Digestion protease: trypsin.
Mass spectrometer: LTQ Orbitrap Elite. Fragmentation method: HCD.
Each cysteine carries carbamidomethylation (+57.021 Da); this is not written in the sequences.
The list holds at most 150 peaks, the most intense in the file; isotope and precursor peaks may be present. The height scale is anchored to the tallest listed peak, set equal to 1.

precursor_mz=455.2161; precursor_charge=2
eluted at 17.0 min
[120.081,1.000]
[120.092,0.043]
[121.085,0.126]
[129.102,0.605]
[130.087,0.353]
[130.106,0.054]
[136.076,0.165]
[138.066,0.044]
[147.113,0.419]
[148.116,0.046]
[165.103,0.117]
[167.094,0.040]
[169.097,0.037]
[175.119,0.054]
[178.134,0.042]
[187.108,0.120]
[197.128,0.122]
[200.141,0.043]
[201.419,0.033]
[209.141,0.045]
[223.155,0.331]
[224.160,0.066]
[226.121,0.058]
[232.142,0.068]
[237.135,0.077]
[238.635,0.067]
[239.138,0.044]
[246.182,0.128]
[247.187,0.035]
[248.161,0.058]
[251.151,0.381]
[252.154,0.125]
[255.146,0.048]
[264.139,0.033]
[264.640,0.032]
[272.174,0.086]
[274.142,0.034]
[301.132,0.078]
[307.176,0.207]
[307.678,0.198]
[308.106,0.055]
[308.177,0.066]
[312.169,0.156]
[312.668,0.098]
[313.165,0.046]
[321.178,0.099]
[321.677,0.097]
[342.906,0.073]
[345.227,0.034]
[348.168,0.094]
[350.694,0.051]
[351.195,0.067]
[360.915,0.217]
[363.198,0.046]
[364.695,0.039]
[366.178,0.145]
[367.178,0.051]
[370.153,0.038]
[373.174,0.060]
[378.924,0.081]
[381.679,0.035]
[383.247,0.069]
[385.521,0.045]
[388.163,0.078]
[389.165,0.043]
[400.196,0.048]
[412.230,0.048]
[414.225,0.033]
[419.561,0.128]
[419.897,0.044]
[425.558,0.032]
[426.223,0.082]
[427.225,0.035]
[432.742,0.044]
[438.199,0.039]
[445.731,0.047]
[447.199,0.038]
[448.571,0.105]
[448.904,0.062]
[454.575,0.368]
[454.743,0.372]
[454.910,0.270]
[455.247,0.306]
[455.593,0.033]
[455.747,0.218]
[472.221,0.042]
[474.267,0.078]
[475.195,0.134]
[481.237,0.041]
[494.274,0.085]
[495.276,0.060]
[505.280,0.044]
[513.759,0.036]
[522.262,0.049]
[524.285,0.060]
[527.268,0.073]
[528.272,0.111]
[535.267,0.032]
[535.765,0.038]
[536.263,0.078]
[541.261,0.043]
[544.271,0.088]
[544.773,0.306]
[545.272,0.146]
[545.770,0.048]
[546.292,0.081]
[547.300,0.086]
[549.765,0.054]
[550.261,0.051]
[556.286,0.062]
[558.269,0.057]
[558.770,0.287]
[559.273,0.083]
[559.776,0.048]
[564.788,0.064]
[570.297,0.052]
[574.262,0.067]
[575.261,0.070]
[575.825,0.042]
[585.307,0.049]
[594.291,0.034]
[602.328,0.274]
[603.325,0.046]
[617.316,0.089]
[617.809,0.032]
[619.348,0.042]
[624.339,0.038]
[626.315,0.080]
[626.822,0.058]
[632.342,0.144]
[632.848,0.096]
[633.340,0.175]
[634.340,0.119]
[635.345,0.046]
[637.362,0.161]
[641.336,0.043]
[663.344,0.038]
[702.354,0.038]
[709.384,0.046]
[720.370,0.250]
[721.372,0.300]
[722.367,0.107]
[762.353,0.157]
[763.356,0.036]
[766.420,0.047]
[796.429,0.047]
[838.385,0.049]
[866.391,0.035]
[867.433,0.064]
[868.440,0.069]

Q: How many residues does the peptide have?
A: The peptide has 7 residues.

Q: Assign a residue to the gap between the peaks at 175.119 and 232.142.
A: The two peaks differ by 57.023; this matches glycine (G), residue mass 57.021.

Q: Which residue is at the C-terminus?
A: Arginine, symbol R.

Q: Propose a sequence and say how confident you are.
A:
  FCQEIGR: 95%

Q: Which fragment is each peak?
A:
120.081  Imm-F
121.085  Imm-F iso1
175.119  y1
232.142  y2
308.106  b2
345.227  y3
373.174  y6-NH3^2
381.679  y6^2
474.267  y4
585.307  y5-NH3
602.328  y5
603.325  y5 iso1
762.353  y6
763.356  y6 iso1

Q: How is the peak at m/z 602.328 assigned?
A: The annotation at m/z 602.328 is y5, which stands for the last 5 residues (QEIGR), charge 1+.

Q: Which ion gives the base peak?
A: Peak m/z 120.081 -> Imm-F: the immonium ion of phenylalanine.